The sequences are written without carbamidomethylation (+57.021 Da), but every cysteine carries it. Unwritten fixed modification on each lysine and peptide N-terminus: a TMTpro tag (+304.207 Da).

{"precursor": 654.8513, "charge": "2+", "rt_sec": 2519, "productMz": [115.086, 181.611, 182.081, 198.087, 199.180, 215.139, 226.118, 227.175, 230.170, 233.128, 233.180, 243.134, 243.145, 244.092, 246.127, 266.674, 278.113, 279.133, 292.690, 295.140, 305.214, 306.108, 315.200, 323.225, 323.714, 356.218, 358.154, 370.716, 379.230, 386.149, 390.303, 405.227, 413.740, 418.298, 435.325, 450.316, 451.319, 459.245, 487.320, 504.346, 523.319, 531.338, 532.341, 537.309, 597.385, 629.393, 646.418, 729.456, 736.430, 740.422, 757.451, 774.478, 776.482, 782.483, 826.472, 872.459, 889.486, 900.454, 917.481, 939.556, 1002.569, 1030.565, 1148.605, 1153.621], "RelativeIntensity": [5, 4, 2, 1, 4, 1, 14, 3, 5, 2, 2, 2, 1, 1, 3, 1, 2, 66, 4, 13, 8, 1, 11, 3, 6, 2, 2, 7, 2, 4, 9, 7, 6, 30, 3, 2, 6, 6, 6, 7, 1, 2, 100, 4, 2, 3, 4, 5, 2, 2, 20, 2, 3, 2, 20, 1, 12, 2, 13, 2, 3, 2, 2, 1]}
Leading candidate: LNPQCIPY - almost certain, 99%
Monoisotopic mass: 1307.6868 Da | Share of listed intensity explained: 63% | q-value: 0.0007 | Precursor neutral mass: 1307.688 Da | Cleavage: one end was not made by the enzyme | Order not shown by the fragments: none
Ions assigned:
y1 182.081
int. PQ 226.118
y2 279.133
cleaved tag 305.214
int. PQC 386.149
a1 390.303
b1 418.298
a2 504.346
b2 532.341
b3 629.393
a4 729.456
b4-NH3 740.422
b4 757.451
a5 889.486
b5-NH3 900.454
b5 917.481
a6 1002.569
b6 1030.565

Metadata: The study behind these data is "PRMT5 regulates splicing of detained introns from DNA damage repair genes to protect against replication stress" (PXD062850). The specimen is from Homo sapiens. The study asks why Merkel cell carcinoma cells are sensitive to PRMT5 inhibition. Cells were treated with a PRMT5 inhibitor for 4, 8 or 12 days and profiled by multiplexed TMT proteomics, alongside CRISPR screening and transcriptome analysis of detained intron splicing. The sample: material: Merkel cell carcinoma cells. The digestion used trypsin. Note that the data were acquired on Orbitrap Eclipse with HCD fragmentation.